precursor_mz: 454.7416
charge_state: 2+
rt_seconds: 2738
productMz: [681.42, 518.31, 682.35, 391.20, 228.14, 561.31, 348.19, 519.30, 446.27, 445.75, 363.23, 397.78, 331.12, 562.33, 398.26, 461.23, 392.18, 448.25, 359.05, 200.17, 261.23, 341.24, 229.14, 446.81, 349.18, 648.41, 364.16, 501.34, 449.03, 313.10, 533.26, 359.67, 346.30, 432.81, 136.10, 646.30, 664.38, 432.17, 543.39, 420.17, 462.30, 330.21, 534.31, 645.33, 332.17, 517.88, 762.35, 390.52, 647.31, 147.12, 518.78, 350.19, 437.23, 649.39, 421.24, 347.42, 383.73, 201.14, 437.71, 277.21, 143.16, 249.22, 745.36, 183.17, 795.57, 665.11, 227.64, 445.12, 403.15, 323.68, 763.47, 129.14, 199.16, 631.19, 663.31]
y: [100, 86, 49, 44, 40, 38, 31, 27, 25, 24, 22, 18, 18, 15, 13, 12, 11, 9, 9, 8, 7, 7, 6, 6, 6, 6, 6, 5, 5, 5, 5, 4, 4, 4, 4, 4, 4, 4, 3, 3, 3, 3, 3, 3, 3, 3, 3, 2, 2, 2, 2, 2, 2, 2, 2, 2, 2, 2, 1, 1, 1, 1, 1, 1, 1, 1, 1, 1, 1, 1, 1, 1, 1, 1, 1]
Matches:
- GGIYGLSNK - 99%
Mods: none | Elemental formula: C40H65N11O13 | Error: -8.4 ppm | Backbone bonds with an ion: 7 of 8 | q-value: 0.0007 | Organism: Prymnesium parvum | Neutral mass: 907.469 Da
Peak identities:
136.10 → immonium Y
147.12 → y1
200.17 → a3
228.14 → b3
261.23 → y2
330.21 → y3-H2O
331.12 → y3-NH3
341.24 → y6²⁺
348.19 → y3
363.23 → a4
391.20 → b4
392.18 → b4 isotope
397.78 → y7²⁺
445.75 → p-H2O²⁺
448.25 → b5
461.23 → y4
462.30 → y4 isotope
501.34 → y5-NH3
518.31 → y5
543.39 → b6-H2O
561.31 → b6
562.33 → b6 isotope
648.41 → b7
649.39 → b7 isotope
664.38 → y6-NH3
681.42 → y6
682.35 → y6 isotope
762.35 → b8
763.47 → b8 isotope

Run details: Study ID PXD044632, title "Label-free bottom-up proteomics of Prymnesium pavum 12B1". Taxon: Prymnesium parvum. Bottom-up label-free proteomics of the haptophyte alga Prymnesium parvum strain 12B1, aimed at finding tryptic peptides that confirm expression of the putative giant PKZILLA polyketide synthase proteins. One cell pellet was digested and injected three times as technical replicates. Experimental condition: strain: 12B1; material: lyophilized cell pellet; extract: tryptic peptides (urea/SDS lysate). Digestion was done with trypsin. Spectra from Orbitrap Fusion, fragmentation method CID. Fragment masses are of low resolution, good to about 0.5 m/z.